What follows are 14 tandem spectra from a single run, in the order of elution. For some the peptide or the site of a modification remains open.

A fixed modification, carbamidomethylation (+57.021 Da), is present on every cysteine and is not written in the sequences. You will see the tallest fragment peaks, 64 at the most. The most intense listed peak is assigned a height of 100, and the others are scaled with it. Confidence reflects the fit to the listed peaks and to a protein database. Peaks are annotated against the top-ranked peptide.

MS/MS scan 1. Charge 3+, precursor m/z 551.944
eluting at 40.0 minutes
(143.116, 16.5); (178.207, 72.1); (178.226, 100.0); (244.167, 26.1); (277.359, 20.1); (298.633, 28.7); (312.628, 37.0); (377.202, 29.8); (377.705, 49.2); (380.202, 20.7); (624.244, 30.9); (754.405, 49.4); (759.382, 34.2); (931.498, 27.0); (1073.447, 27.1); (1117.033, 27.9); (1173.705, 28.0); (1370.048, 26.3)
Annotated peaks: {"y(2) +PK": 244.167, "y(7)": 931.498, "b(5)": 624.244, "b(5)^2+": 312.628}
Ranking:
1. HYGEHVCTAK[GG]LPK (85%)
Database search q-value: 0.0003
Protein's organism: Homo sapiens
Residues the ladder does not order: H1-H5, C7-L11, P12-K13

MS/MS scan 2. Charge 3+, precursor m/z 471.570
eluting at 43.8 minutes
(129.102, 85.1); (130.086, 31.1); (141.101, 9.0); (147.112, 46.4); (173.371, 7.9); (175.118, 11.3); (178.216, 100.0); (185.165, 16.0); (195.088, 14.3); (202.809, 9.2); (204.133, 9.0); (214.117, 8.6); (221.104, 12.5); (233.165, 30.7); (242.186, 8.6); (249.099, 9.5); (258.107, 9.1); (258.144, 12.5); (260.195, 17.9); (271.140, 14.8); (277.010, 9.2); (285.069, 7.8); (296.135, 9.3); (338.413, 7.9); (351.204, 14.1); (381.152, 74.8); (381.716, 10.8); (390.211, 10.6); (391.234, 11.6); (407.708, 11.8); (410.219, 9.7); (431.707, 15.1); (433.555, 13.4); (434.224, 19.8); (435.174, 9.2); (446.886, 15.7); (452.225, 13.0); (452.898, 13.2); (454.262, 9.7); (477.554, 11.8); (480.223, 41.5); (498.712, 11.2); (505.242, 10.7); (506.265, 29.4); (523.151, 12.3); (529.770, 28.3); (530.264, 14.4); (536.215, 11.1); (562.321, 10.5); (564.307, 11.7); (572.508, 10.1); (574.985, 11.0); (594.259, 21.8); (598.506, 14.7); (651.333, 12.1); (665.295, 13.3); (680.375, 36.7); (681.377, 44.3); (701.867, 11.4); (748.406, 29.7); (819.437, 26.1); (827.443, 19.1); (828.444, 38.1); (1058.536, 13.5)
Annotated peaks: {"y(1) +K": 147.112, "y(2) +L": 260.195, "y(3) +M": 391.234, "y(4) +D": 506.265, "y(5) +K[GG]": 748.406, "y(6) +A": 819.437, "y(6)^2+": 410.219, "b(2) +HG": 195.088, "b(4) +AD": 381.152, "b(5) +V": 480.223, "b(6) +N": 594.259, "b(7) +A": 665.295, "y(1)-H2O": 129.102, "y(1)-NH3": 130.086, "y(2)-H2O": 242.186, "a(5)": 452.225}
Ranking:
1. HGADVNAK[GG]DMLK (99%)
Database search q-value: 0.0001
Protein's organism: Homo sapiens
Residues the ladder does not order: H1-G2, A3-D4

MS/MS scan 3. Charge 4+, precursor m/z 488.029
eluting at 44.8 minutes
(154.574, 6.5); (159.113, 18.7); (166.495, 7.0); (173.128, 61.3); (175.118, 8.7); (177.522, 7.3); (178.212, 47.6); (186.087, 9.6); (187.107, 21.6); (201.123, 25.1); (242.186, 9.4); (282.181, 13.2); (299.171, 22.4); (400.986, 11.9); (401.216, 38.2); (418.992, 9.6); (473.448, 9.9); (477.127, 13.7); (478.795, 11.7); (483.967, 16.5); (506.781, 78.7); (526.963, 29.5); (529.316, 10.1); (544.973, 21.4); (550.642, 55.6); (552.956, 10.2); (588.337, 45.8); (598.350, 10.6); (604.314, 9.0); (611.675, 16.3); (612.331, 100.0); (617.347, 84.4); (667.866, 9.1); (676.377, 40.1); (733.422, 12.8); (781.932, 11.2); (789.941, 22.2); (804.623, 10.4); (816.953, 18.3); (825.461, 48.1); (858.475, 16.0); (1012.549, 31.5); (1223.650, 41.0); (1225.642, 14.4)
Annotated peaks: {"y(1) +R": 175.118, "y(3) +PE": 401.216, "y(4) +K": 529.316, "y(6) +SK[GG]": 858.475, "y(8) +PG": 1012.549, "y(8)^2+": 506.781, "y(10) +PN": 1223.650, "y(10)^2+": 612.331, "y(11)^2+ +K": 676.377, "y(13)^2+ +NL": 789.941, "y(13)^3+": 526.963, "y(14)^2+ +A": 825.461, "y(14)^3+": 550.642, "y(15)^3+ +L": 588.337, "y(16)^3+ +S": 617.347, "b(2) +VS": 187.107, "y(11)-NH3^2+": 667.866, "y(14)-NH3^2+": 816.953, "b(3)-H2O": 282.181, "a(2)": 159.113, "internal SL-CO": 173.128, "internal AN": 186.087, "internal SL": 201.123, "internal LK": 242.186, "internal LAN": 299.171}
Ranking:
1. VSLANLKPNPGSK[GG]KPER (75%)
2. VSLANLKPNPGSKK[GG]PER (25%)
Protein's organism: Homo sapiens

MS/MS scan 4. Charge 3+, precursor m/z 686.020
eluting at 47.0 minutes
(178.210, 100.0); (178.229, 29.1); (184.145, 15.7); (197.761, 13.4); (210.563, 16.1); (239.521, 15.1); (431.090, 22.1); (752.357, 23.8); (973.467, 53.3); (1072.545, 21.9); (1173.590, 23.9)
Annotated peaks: {"y(8)": 973.467, "y(9) +V": 1072.545, "y(10) +T": 1173.590}
Ranking:
1. HLSPYATLTVGDSSHK[GG]TK (55%)

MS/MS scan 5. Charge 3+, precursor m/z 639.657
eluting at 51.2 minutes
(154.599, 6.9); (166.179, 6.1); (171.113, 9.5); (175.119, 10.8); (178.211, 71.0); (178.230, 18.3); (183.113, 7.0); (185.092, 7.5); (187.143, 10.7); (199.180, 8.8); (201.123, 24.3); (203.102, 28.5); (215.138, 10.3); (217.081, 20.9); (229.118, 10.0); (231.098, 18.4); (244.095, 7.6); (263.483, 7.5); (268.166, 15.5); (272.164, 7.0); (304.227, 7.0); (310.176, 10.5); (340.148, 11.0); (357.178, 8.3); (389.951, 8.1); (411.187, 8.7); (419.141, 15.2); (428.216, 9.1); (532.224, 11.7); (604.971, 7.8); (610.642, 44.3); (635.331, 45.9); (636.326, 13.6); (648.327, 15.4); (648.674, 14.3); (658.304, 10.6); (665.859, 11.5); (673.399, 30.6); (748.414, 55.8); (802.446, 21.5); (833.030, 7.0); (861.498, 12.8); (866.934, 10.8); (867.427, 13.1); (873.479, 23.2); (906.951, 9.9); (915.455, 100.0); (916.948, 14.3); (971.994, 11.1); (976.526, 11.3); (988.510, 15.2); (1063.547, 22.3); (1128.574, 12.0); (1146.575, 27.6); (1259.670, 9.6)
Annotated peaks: {"y(5)": 673.399, "y(6) +E": 802.446, "y(7) +A": 873.479, "y(8) +D": 988.510, "y(10) +GT": 1146.575, "y(11) +L": 1259.670, "y(12)^2+ +A": 665.859, "b(2) +TE": 231.098, "b(6)": 658.304, "y(10)-H2O": 1128.574, "a(2)": 203.102, "internal QDL": 357.178, "internal QDLA": 428.216}
Ranking:
1. TEQDLALGTDAEGQK[GG]VK (70%)
2. TEQDLALGTDAEGQKVK[GG] (25%)
Protein's organism: Homo sapiens

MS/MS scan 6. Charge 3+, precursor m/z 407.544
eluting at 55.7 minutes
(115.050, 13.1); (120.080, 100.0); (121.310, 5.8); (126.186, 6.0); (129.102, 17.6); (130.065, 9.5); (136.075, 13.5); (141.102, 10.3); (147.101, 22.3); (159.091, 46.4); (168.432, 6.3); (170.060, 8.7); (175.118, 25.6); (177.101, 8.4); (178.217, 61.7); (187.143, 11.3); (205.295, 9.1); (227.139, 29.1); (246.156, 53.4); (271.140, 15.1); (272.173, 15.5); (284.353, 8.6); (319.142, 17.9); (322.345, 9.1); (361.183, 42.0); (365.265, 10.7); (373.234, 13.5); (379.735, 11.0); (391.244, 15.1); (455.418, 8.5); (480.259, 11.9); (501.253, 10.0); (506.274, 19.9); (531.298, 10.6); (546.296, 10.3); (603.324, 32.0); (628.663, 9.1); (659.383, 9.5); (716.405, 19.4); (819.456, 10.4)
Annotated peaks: {"y(1) +R": 175.118, "y(2) +A": 246.156, "y(3) +D": 361.183, "y(4) +K[GG]": 603.324, "y(5) +L": 716.405, "b(3) +FGN": 319.142, "a(2)": 177.101, "immonium F": 120.080, "immonium W": 159.091}
Ranking:
1. FGNWLK[GG]DAR (99%)
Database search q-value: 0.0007
Protein's organism: Homo sapiens
Residues the ladder does not order: F1-N3

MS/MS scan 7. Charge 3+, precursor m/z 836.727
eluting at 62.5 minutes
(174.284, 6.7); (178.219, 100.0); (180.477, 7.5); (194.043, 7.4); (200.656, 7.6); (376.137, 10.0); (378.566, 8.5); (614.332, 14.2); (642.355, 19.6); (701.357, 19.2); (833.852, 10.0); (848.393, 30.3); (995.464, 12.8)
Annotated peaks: {"y(5)": 614.332, "y(6) +S": 701.357, "y(7) +M[Oxidation]": 848.393, "y(8) +F": 995.464, "b(5)": 642.355}
Ranking:
1. LSQK[GG]APSLEDGSDAFM[Oxidation]SPQDVR (60%)

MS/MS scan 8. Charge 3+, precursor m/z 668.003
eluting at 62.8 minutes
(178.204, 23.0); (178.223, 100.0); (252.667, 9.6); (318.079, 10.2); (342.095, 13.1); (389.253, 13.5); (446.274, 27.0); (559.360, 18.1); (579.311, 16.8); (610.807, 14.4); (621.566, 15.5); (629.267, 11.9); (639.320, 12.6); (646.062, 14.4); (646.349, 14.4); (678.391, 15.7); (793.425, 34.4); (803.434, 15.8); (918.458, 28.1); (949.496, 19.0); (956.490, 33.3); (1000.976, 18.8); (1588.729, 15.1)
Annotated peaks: {"y(3) +GK[GG]K": 446.274, "y(4) +L": 559.360, "y(6) +DE": 803.434, "y(7) +D": 918.458, "b(3) +KFL": 389.253, "b(5) +QE": 646.349, "b(6) +F": 793.425, "b(7) +Y": 956.490}
Ranking:
1. KFLQEFYQDDELGK[GG]K (95%)
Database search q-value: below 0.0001
Protein's organism: Homo sapiens
Residues the ladder does not order: K1-L3, Q4-E5, D10-E11, G13-K15

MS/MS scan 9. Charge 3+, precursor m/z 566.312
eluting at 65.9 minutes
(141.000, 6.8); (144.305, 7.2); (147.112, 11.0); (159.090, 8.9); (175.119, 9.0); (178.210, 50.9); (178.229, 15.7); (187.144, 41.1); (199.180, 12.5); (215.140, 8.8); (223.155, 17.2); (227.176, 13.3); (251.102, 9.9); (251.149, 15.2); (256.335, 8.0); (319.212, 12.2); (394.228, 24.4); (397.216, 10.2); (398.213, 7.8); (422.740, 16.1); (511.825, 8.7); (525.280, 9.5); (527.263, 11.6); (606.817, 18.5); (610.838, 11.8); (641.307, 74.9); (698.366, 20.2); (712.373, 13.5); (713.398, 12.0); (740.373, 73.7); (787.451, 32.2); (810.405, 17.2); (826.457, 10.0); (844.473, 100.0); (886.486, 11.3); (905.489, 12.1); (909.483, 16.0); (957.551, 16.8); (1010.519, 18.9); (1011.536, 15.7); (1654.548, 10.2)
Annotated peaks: {"y(1) +K": 147.112, "y(6)": 787.451, "y(6)^2+": 394.228, "y(7) +G": 844.473, "y(7)^2+": 422.740, "y(8) +I": 957.551, "b(2) +HI": 251.149, "b(3) +F": 398.213, "b(4) +E": 527.263, "b(5) +N": 641.307, "b(6) +V": 740.373, "a(2)": 223.155, "a(6)": 712.373}
Ranking:
1. HIFENVIGPK[GG]GMLK (80%)
2. HIFENVIGPKGMLK[GG] (20%)
Protein's organism: Homo sapiens

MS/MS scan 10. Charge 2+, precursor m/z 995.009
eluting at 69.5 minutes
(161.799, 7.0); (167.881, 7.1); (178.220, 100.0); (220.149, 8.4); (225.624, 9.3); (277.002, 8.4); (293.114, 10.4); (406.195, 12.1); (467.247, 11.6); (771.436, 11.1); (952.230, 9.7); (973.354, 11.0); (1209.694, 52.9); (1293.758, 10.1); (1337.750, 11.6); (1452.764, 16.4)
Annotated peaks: {"y(7)": 771.436, "y(10) +PVK[GG]": 1209.694, "y(12) +GA": 1337.750, "y(13) +D": 1452.764, "b(2) +YE": 293.114, "b(3) +I": 406.195}
Ranking:
1. YEIMDGAPVK[GG]GESIPIR (90%)
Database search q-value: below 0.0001
Protein's organism: Homo sapiens
Residues the ladder does not order: Y1-E2, G6-A7, P8-K10, G11-R17

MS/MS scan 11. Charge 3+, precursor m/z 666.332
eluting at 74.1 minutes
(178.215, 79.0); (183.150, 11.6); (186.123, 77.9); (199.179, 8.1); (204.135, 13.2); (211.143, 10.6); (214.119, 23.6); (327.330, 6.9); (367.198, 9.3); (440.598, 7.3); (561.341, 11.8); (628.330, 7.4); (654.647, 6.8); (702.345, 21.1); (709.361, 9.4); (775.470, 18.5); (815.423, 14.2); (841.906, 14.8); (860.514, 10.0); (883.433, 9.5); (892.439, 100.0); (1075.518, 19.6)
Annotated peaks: {"y(2) +GK": 204.135, "y(3) +Y": 367.198, "y(6) +FST": 702.345, "y(7) +I": 815.423, "y(9) +ME": 1075.518, "y(13)^2+": 841.906, "y(14)^2+ +T": 892.439, "b(2) +NV": 214.119, "y(14)-H2O^2+": 883.433, "a(2)": 186.123}
Ranking:
1. NVTK[GG]DHIMEIFSTYGK (90%)
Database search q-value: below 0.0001
Protein's organism: Homo sapiens
Residues the ladder does not order: N1-V2, K4-I7, M8-E9, F11-T13, G15-K16

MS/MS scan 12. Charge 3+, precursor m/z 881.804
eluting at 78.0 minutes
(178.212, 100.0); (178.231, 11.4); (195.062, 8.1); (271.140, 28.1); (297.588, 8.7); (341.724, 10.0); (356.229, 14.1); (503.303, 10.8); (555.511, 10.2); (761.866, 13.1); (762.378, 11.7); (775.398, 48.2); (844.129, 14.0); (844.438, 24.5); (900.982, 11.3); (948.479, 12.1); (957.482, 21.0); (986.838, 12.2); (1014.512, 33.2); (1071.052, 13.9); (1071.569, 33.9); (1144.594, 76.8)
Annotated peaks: {"y(18)^2+": 957.482, "y(19)^2+ +N": 1014.512, "y(20)^2+ +L": 1071.052, "y(21)^2+ +F": 1144.594, "b(2) +LK[GG]": 356.229, "b(3) +F": 503.303, "y(18)-H2O^2+": 948.479}
Ranking:
1. LK[GG]FLNDTEELAVARPEDTVGALK (60%)

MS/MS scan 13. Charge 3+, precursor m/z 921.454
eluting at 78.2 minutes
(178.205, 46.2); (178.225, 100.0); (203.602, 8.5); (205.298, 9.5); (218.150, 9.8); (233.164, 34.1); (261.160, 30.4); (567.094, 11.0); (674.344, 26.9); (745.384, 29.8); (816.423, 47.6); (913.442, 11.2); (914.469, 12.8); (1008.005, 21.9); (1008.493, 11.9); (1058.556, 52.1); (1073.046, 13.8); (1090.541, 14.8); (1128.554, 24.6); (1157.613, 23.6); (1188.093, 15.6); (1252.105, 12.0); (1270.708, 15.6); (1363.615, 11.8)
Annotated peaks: {"y(2) +AK": 218.150, "y(7)": 674.344, "y(8) +A": 745.384, "y(9) +A": 816.423, "y(10) +K[GG]": 1058.556, "y(12) +LV": 1270.708, "y(19)^2+": 1008.005, "b(2) +LF": 261.160, "b(20)-H2O^2+": 1128.554, "a(2)": 233.164}
Ranking:
1. LFETQESGDLNEELVK[GG]AAANGDVAK (90%)
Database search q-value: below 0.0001
Protein's organism: Homo sapiens
Residues the ladder does not order: L1-F2, E3-E6, S7-E13, L14-V15, A19-V23, A24-K25

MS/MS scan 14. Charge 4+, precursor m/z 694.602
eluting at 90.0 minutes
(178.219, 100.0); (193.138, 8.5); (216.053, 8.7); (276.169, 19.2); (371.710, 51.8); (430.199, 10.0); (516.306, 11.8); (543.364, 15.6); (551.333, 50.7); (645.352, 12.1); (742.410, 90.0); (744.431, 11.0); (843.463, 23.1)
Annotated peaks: {"y(4)": 516.306, "y(5) +E": 645.352, "y(6) +P": 742.410, "y(6)^2+": 371.710, "y(7) +T": 843.463, "internal KF": 276.169}
Ranking:
1. QDEWIKFDDDK[GG]VSIVTPEDILR (30%)
2. QDEWIK[GG]FDDDKVSIVTPEDILR (30%)

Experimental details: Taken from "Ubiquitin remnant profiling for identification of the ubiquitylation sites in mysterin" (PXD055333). The sample comes from Homo sapiens. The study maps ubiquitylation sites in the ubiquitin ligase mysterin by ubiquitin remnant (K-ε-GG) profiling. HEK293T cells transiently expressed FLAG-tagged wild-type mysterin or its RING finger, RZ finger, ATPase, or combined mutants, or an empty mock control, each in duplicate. Sample details: strain: HEK293T; material: cells; extract: K-ε-GG ubiquitin remnant peptide enrichment. Digestion protease: trypsin. Instrument: Orbitrap Fusion Lumos; fragmentation: HCD.